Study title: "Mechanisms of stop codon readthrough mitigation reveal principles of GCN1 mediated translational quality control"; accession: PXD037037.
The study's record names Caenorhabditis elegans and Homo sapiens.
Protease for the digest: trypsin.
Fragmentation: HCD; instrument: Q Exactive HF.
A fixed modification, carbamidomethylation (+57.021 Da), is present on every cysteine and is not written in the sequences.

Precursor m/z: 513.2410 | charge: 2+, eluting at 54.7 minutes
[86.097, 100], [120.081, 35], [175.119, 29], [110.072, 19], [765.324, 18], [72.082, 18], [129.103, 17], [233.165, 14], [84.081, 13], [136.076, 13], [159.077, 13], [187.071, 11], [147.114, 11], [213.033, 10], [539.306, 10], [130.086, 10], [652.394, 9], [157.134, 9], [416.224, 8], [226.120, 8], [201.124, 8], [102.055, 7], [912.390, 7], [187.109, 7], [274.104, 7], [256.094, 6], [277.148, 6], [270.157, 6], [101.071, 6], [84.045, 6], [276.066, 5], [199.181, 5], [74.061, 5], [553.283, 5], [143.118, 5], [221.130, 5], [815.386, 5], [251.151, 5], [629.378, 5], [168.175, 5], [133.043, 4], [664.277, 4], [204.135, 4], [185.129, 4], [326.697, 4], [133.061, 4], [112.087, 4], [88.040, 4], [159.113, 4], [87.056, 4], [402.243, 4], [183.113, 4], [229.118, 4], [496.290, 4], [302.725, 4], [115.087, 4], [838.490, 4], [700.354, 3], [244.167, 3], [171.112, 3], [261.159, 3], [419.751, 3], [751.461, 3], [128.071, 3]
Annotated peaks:
  175.119 y1+ +R
  664.277 y5+
  765.324 y6+ +T
  912.390 y7+ +F
  261.159 b2+ +IF
  233.165 a2+
  74.061 immonium T
  84.045 immonium E-H2O
  86.097 immonium L/I
  87.056 immonium N
  88.040 immonium D
  102.055 immonium E
  112.087 immonium R-NH3
  120.081 immonium F
Top candidate: IFTNEMDR (confidence 95%)
Modified residues: none
Elemental formula: C43H68N12O15S
Calculated mass: 1024.4648 Da
Precursor error: +2.6 ppm
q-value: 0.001
Species: Caenorhabditis elegans
Observed mass: 1024.467 Da
Stretches of unproven order: N4-D7